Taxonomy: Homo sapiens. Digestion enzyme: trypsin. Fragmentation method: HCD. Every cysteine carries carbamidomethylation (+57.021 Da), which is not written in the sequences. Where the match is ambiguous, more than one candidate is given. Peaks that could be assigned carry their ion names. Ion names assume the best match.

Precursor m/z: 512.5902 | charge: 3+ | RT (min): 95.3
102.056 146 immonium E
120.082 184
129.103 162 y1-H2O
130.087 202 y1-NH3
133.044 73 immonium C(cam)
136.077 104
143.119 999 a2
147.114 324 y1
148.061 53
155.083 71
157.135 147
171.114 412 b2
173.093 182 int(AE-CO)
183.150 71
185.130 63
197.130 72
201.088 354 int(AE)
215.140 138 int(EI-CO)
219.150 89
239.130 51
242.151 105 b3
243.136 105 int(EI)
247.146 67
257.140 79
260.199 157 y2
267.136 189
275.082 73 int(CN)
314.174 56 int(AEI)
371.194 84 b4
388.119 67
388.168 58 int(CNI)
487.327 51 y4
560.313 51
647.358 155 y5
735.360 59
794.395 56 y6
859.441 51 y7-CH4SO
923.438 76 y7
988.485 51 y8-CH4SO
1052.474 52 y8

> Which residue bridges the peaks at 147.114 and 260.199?
The gap equals 113.085 and corresponds to leucine or isoleucine (L/I), which has a residue mass of 113.084.

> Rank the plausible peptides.
AVAEIEEM(ox)CNILK
ID confidence: 0.99